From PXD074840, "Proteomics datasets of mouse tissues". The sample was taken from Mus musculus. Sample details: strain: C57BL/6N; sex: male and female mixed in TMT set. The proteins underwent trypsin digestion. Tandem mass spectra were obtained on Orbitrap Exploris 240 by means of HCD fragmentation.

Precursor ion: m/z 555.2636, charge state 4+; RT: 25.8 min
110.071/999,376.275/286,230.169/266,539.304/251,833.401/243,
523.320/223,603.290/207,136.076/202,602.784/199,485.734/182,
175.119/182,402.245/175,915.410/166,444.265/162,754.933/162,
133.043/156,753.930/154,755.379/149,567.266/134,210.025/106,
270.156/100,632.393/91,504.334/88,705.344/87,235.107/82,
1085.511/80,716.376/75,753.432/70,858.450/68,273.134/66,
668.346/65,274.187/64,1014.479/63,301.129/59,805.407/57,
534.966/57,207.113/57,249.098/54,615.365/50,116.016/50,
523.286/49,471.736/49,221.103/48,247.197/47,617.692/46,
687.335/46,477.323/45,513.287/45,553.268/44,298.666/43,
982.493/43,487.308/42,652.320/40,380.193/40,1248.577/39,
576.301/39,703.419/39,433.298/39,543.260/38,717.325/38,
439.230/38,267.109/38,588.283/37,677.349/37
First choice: (tmt)-VDC(cam)TQHYAVC(cam)SEHQVR
Reliability: firm, 99%
Modifications: a TMT 6/10/11-plex tag on the N-terminus, carbamidomethylation on C3 and carbamidomethylation on C10; Monoisotopic mass: 2217.0258 Da; Precursor error: -0.2 ppm; Intensity explained: 68%; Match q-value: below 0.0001; Protein match: Thioredoxin domain-containing protein 5 (Txndc5, Q91W90); Residues: 231-246; Residues whose order the peaks leave open: V1-D2, C3-T4
Marked peaks:
110.071  Imm-H
230.169  whole tag
539.304  y4
833.401  b5
603.290  b8^2+i
136.076  Imm-Y
602.784  b8^2
485.734  b6^2
175.119  y1
402.245  y3
915.410  y7
444.265  b2
133.043  Imm-C(cam)
755.379  y6
567.266  b7^2
270.156  y4^2
705.344  b4
235.107  int. YA
1085.511  y9
273.134  int. HY-CO
668.346  y5
274.187  y2
1014.479  y8
301.129  int. HY
805.407  a5
207.113  int. YA-CO
249.098  int. EH-H2O
687.335  b4-H2O
652.320  b9^2
1248.577  y10
576.301  a3
543.260  y9^2
267.109  int. EH
677.349  a4